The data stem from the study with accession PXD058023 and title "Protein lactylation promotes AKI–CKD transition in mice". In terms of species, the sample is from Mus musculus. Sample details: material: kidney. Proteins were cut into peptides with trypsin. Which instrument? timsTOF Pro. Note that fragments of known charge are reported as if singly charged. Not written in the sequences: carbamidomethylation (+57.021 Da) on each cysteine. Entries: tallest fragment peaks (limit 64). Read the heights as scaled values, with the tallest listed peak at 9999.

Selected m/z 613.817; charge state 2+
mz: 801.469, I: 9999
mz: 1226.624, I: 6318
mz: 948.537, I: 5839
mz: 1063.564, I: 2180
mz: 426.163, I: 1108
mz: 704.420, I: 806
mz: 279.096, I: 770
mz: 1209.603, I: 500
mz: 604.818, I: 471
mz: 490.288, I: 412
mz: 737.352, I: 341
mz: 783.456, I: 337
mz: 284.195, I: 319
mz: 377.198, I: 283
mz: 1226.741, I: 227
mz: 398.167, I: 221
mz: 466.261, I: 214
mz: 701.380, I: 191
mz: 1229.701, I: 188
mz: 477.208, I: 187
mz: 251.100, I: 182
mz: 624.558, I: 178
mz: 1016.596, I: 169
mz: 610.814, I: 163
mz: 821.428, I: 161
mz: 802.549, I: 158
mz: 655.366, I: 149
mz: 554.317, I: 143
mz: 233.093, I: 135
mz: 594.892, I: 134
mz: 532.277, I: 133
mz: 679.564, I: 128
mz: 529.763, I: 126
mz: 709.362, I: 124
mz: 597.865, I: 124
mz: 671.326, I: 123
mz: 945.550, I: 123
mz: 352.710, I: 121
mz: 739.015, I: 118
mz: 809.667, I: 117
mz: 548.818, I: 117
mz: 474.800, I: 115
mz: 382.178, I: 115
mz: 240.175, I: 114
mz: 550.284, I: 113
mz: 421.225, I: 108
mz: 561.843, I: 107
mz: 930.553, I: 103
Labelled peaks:
mz,ion
801.469,y6+
1226.624,p+
948.537,y7+
1063.564,y8+
426.163,b3+
704.420,y5+
279.096,b2+
604.818,p-H2O++
490.288,y4+
737.352,b5+
783.456,y6-H2O+
377.198,y3+
398.167,a3+
466.261,y7-NH3++
251.100,a2+
655.366,int. PK(+86.04)LET
554.317,int. PK(+86.04)LE
532.277,y8++
352.710,y5++
Call: YDFPK(+86.04)LETK
How sure: 0.90
Competing matches: -
Modifications: hydroxyisobutyrylation on K5
Formula: C58H87N11O18
Calculated monoisotopic mass: 1225.6231 Da
Matched intensity: 87%
Cleavages seen: 6 of 8
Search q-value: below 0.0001
Measured neutral mass: 1225.619 Da